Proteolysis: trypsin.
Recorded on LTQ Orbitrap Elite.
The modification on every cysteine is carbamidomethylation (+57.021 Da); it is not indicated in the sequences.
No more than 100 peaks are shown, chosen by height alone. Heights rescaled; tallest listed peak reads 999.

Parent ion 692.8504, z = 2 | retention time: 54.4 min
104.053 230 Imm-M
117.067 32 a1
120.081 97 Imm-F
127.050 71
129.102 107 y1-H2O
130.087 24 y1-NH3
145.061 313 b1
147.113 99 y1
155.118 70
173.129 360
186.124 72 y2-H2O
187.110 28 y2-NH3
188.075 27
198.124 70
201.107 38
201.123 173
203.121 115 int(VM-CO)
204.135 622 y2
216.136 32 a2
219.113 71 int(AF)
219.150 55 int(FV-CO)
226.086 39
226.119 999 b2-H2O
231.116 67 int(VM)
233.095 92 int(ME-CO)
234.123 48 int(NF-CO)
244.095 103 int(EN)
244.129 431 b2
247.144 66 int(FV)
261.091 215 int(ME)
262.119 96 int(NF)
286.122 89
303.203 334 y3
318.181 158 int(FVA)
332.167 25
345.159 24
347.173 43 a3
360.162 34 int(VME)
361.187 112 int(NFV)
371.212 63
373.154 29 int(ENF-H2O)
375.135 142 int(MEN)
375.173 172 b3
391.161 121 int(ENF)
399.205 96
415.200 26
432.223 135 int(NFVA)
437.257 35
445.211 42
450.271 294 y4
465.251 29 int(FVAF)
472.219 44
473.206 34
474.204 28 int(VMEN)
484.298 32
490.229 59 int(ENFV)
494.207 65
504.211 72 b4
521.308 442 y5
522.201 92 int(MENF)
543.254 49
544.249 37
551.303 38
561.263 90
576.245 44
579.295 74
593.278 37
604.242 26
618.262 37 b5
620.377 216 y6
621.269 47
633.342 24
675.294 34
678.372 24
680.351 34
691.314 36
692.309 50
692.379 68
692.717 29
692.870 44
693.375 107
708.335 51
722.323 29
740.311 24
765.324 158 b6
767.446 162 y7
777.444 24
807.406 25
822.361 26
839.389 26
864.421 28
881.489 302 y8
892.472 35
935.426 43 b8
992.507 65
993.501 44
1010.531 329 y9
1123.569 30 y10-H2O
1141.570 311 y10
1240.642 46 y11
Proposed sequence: [+43.0058]-TVMENFVAFVGK (90%)
PTMs: carbamylation on the N-terminus
Chemical formula: C63H97N15O18S
Backbone bonds with an ion: 11 of 11
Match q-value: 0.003
Neutral mass: 1383.686 Da
Residues the ladder does not order: none